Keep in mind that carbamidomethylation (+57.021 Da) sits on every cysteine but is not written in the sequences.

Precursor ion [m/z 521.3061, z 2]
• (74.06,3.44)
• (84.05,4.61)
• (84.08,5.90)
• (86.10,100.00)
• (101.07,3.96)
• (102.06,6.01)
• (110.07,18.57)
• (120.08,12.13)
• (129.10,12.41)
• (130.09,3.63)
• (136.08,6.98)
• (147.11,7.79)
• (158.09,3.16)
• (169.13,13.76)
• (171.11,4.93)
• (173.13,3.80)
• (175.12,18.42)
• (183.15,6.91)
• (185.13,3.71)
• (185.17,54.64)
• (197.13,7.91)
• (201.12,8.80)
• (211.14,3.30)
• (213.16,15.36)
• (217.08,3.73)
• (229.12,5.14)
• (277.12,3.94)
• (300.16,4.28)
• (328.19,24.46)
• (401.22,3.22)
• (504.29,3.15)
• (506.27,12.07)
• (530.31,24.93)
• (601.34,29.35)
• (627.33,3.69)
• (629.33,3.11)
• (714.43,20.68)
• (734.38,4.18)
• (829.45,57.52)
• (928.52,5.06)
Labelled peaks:
m/z 175.12: y1
m/z 530.31: y5
m/z 601.34: y6
m/z 714.43: y7
m/z 829.45: y8
m/z 928.52: y9
m/z 213.16: b2
m/z 328.19: b3
m/z 158.09: y1-NH3
m/z 185.17: a2
m/z 171.11: int. GL
m/z 185.13: int. LA
m/z 201.12: int. DL-CO
m/z 229.12: int. DL
m/z 300.16: int. DLA
m/z 86.10: imm(L/I)
Interpretation: LVDLAGLNAR, very strong, 99%
Molecular formula: C45H80N14O14
Share of listed intensity explained: 71%
Backbone bonds with an ion: 6 of 9
Protein: histidine kinase (SRIMR7_12860, A0ABY3YZW9)
Position in protein: 113-122
Species: Streptomyces rimosus
Neutral mass: 1040.598 Da

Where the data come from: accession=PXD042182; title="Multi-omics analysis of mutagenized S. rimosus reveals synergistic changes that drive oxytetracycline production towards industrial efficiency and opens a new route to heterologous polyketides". In terms of species, the sample is from Streptomyces rimosus subsp. rimosus. Recorded for this sample: material: cells. Peptides were produced with trypsin as the protease. Spectra from Q Exactive HF. Peaks come from MaxQuant's processed lists, in which most multiply charged fragments are given as 1+.